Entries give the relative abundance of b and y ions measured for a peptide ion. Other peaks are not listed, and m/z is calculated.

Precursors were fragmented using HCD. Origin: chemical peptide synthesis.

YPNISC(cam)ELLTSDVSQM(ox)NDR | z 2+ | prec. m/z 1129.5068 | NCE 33
175.119/100.0 "y1"
261.123/30.2 "b2"
375.166/72.3 "b3"
488.250/20.3 "b4"
766.315/28.1 "y6"
1067.442/31.7 "y9"
1168.490/42.8 "y10"
1281.574/46.8 "y11"
1394.658/17.7 "y12"

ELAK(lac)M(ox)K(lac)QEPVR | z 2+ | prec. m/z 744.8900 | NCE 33
175.119/43.8 "y1"
243.134/20.1 "b2"
274.187/5.8 "y2"
314.171/5.0 "b3"
371.240/100.0 "y3"
488.250/3.7 "y7(2+)"
500.283/49.3 "y4"
514.287/4.3 "b4"
588.308/23.0 "y8(2+)"
623.827/4.7 "y9(2+)"
628.341/42.1 "y5"
828.457/75.2 "y6"
861.439/1.8 "b6"
975.493/67.9 "y7"
1175.609/24.2 "y8"
1246.646/25.7 "y9"

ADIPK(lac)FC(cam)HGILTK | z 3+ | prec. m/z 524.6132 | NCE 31
147.113/100.0 "y1"
187.071/33.3 "b2"
248.160/38.1 "y2"
300.155/7.9 "b3"
334.708/1.3 "y6(2+)"
361.245/25.9 "y3"
397.208/1.9 "b4"
474.329/4.2 "y4"
531.350/19.1 "y5"
549.755/0.7 "b9(2+)"
636.842/3.1 "y10(2+)"
668.409/10.8 "y6"
713.363/1.6 "b12(2+)"
744.393/0.3 "b6"
828.440/14.7 "y7"
904.423/0.7 "b7"

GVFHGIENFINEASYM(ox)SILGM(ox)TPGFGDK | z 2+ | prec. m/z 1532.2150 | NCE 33
147.113/3.0 "y1"
319.161/9.1 "y3"
441.224/9.2 "b4"
466.230/9.9 "y4"
498.246/23.5 "b5"
523.251/11.3 "y5"
611.330/19.0 "b6"
620.304/100.0 "y6"
721.352/13.4 "y7"
740.373/15.6 "b7"
854.416/11.6 "b8"
925.408/15.5 "y9"
1001.484/17.9 "b9"
1038.492/9.2 "y10"
1114.568/11.7 "b10"
1228.611/5.2 "b11"
1357.654/7.2 "b12"

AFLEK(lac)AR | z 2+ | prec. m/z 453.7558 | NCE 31
175.119/14.1 "y1"
219.113/41.5 "b2"
246.156/8.0 "y2"
288.161/1.0 "y4(2+)"
332.197/3.7 "b3"
344.703/11.7 "y5(2+)"
366.700/0.1 "b6(2+)"
418.237/3.7 "y6(2+)"
446.272/31.9 "y3"
461.239/0.7 "b4"
575.315/66.2 "y4"
661.356/0.5 "b5"
688.399/100.0 "y5"
732.393/0.1 "b6"
835.467/3.7 "y6"

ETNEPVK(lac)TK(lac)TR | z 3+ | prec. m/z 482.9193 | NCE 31
175.119/100.0 "y1"
231.098/10.4 "b2"
276.167/33.6 "y2"
289.169/13.2 "y4(2+)"
345.140/5.3 "b3"
474.183/19.6 "b4"
476.283/58.1 "y3"
486.238/1.1 "b8(2+)"
487.287/3.2 "y7(2+)"
571.236/1.1 "b5"
577.330/78.6 "y4"
659.354/2.8 "y10(2+)"
670.304/10.0 "b6"
777.446/32.5 "y5"
876.515/0.7 "y6"

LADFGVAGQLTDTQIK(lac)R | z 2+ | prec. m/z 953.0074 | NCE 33
175.119/19.2 "y1"
185.128/10.3 "b2"
300.155/30.7 "b3"
375.235/10.9 "y2"
447.224/2.2 "b4"
488.319/7.6 "y3"
504.245/13.3 "b5"
603.314/8.7 "b6"
616.378/6.2 "y4"
674.351/3.6 "b7"
717.425/41.8 "y5"
731.372/3.3 "b8"
803.433/1.9 "y14(2+)"
832.452/14.9 "y6"
859.431/2.6 "b9"
933.500/39.8 "y7"
1046.584/36.3 "y8"
1174.643/15.9 "y9"
1231.664/86.1 "y10"
1302.701/100.0 "y11"
1401.770/13.8 "y12"
1458.791/22.7 "y13"
1605.859/2.4 "y14"

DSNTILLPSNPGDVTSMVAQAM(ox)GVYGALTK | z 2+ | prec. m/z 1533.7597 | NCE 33
147.113/6.6 "y1"
203.066/7.5 "b2"
248.160/25.8 "y2"
317.109/10.2 "b3"
361.245/19.4 "y3"
418.157/100.0 "b4"
489.303/38.9 "y5"
531.241/87.5 "b5"
644.325/92.0 "b6"
652.366/62.5 "y6"
757.409/21.9 "b7"
808.456/44.2 "y8"
955.492/20.3 "y9"
1006.495/8.2 "y20(2+)"
1026.529/38.0 "y10"
1055.537/7.2 "b10"
1154.587/18.9 "y11"
1155.559/29.0 "y23(2+)"
1209.611/9.5 "b12"
1225.625/44.9 "y12"
1324.693/9.0 "y13"
1455.733/12.1 "y14"
1542.766/23.7 "y15"
1643.813/17.3 "y16"

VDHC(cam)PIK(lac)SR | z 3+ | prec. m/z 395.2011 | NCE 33
175.119/20.4 "y1"
215.103/1.2 "b2"
231.637/1.8 "y3(2+)"
262.151/36.0 "y2"
336.706/2.0 "y5(2+)"
352.162/17.6 "b3"
462.267/100.0 "y3"
575.351/12.9 "y4"
672.404/39.9 "y5"

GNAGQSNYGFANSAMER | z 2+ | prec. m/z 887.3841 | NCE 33
172.072/23.3 "b2"
175.119/29.5 "y1"
243.109/11.5 "b3"
300.130/4.6 "b4"
304.162/6.1 "y2"
428.189/5.6 "b5"
435.202/13.5 "y3"
593.271/11.1 "y5"
707.314/25.5 "y6"
778.351/44.1 "y7"
925.420/33.0 "y8"
982.441/100.0 "y9"
1145.504/50.0 "y10"
1259.547/35.3 "y11"
1346.579/65.7 "y12"
1531.659/6.0 "y14"

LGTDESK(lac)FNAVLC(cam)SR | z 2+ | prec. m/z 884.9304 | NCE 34
171.113/72.9 "b2"
175.119/100.0 "y1"
262.151/99.5 "y2"
272.160/25.1 "b3"
387.187/64.4 "b4"
516.230/24.9 "b5"
535.266/5.2 "y4"
603.262/14.7 "b6"
803.378/26.7 "b7"
950.447/24.4 "b8"
1064.490/9.3 "b9"
1135.527/15.9 "b10"
1655.769/6.6 "y14"